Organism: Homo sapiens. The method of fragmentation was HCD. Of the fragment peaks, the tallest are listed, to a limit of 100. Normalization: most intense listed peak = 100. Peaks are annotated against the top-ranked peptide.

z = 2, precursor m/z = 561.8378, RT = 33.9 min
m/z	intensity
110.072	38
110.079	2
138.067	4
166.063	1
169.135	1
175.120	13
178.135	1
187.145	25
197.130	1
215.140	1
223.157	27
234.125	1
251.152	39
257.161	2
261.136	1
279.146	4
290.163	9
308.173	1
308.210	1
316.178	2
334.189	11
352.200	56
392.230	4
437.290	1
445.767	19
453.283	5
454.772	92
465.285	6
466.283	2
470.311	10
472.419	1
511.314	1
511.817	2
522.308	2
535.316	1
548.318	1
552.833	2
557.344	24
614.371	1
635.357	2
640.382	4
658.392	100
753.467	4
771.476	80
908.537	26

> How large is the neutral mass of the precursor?
With 1.00728 as the proton mass, (m/z − 1.00728) × 2 = 1121.661 Da.

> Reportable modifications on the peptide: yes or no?
Modifications to report: none.

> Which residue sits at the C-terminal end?
Arginine, symbol R.

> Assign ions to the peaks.
mz,ion
175.120,y1 +R
470.311,y4 +PVV
557.344,y5 +S
658.392,y6 +T
771.476,y7 +L
908.537,y8 +H
454.772,y8++
511.314,y9++ +I
215.140,b2 +TI
352.200,b3 +H
465.285,b4 +L
257.161,y2-NH3
453.283,y4-NH3
640.382,y6-H2O
753.467,y7-H2O
445.767,y8-H2O++
197.130,b2-H2O
334.189,b3-H2O
548.318,b5-H2O
635.357,b6-H2O
187.145,a2
437.290,a4
552.833,parent-H2O++
223.157,internal-IH-CO
251.152,internal-IH
110.072,imm(H)

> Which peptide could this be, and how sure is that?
{"TIHLTSPVVR": "99%"}

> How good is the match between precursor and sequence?
The calculated m/z comes out at 561.8351, for an error of +4.8 ppm.

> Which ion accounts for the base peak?
m/z 658.392 corresponds to y6, i.e. the last 6 residues (TSPVVR), charge 1+.

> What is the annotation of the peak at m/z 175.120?
The ion y1 accounts for m/z 175.120: the last residue (R), charge 1+.